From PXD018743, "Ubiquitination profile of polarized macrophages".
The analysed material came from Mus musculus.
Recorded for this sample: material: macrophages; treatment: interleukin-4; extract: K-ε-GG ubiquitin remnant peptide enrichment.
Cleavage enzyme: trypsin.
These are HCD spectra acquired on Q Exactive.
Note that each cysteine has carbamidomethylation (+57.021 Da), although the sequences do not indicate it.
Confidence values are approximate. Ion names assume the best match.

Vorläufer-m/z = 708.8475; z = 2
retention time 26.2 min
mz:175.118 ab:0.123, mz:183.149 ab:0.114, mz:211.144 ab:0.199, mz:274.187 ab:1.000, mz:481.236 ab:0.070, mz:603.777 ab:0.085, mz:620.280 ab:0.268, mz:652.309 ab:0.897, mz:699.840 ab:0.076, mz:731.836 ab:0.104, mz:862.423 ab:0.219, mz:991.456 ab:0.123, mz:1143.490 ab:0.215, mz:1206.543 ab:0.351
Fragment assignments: 175.118 [y1+], 274.187 [y2+], 620.280 [y5+], 862.423 [y6+], 991.456 [y7+], 1206.543 [y9+], 603.777 [y9++], 652.309 [y10++], 211.144 [b2+], 1143.490 [b9+], 183.149 [a2+], 699.840 [precursor-H2O++]
Best candidate: LPSQEK(+114.04)ACDVR (confident, 99%)
Explained intensity: 95%
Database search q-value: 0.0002
From protein: E3 ubiquitin-protein ligase RNF213 (Rnf213, E9Q555)
Residues: 1104-1114
Species: Mus musculus
Precursor neutral mass: 1415.680 Da
Residues whose order the peaks leave open: S3-Q4, A7-D9